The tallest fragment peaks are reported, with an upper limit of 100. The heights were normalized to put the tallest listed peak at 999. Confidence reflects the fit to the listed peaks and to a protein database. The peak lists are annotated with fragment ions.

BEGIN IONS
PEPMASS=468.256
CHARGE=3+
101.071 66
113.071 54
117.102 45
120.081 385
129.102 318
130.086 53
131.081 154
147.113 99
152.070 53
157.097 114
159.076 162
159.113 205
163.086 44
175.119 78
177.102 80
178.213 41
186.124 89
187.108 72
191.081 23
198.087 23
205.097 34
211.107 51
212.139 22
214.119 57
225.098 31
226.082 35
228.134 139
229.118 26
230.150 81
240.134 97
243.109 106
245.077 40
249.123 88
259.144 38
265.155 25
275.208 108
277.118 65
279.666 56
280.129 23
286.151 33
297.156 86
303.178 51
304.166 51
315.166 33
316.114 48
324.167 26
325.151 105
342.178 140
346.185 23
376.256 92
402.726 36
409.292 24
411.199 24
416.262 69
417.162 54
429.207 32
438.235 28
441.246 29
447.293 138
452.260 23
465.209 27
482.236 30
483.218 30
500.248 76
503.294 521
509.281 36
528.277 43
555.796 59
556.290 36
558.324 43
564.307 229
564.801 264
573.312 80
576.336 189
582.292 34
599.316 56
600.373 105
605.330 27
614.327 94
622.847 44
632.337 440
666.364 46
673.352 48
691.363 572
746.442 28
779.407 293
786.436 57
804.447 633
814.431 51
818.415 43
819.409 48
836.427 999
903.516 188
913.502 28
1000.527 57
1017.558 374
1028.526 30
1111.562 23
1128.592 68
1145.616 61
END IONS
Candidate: no peptide assigned
Observed mass: 1401.746 Da

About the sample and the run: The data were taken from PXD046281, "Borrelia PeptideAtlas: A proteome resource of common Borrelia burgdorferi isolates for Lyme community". The specimen is from Borreliella burgdorferi. The sample: run type: fraction series; strain: B31-5A4; extract: total proteome, high pH reversed-phase fractionation; fraction: fraction 2.